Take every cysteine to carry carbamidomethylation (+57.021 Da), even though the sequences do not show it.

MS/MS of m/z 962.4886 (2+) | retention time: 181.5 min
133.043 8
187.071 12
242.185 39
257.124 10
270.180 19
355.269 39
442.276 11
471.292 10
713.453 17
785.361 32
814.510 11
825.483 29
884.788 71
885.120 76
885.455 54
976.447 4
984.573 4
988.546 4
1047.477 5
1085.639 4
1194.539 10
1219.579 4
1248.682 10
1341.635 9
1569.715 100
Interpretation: LKIPMFFAYDTVHGER [probable, 90%]
Mods: none | Molecular formula: C90H134N22O23S | Mass error: -4.5 ppm | Explained intensity: 40% | Bonds covered: 6 of 15 | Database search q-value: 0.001 | Species: Pseudomonas putida | Residues the ladder does not order: L1-K2, P4-M5, Y9-R16
Ion assignments: 242.19 -> b2; 355.27 -> b3; 785.36 -> y13++; 976.45 -> y8; 1047.48 -> y9; 1194.54 -> y10; 1341.64 -> y11; 1569.72 -> y13

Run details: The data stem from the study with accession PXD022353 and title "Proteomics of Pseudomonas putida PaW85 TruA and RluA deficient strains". The specimen is from Pseudomonas putida KT2440. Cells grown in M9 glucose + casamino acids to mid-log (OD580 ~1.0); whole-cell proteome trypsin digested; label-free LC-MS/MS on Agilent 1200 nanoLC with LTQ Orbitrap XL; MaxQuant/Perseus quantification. Experimental condition: strain: PaW85 (KT2440 isogenic); material: whole cells; genotype: truA deletion; medium: M9 glucose + casamino acids; time: mid-log phase. The peptides come from proteins digested with trypsin. Data acquired on LTQ Orbitrap XL.